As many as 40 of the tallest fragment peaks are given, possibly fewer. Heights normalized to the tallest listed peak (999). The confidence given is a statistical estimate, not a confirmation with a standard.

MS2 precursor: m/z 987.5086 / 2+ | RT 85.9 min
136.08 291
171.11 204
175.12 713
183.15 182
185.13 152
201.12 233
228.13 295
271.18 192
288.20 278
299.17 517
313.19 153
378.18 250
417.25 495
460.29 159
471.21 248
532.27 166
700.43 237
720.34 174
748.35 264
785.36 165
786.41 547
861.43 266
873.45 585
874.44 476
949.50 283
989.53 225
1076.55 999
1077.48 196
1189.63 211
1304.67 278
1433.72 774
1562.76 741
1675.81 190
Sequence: AVGALEEDISKLTDDELR, 0.99
Modifications: none
Molecular formula: C83H140N22O33
Explained intensity: 66%
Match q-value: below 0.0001
Neutral mass: 1973.003 Da
Order not fixed by the main ion series: A1-V2, T13-D14
Matched peaks:
y1 +R: 175.12
y2 +L: 288.20
y3 +E: 417.25
y4 +D: 532.27
y6 +TD: 748.35
y7 +L: 861.43
y8 +K: 989.53
y9 +S: 1076.55
y10 +I: 1189.63
y11 +D: 1304.67
y12 +E: 1433.72
y13 +E: 1562.76
y14 +L: 1675.81
b2 +AV: 171.11
b3 +G: 228.13
b4 +A: 299.17
b8: 785.36
y2-NH3: 271.18
int(AL): 185.13
int(IS): 201.12

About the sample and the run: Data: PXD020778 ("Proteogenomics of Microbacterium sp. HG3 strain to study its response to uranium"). The material is from Microbacterium sp. Recorded for this sample: strain: HG3. The sample was digested using trypsin. Instrument for these spectra: Q Exactive HF.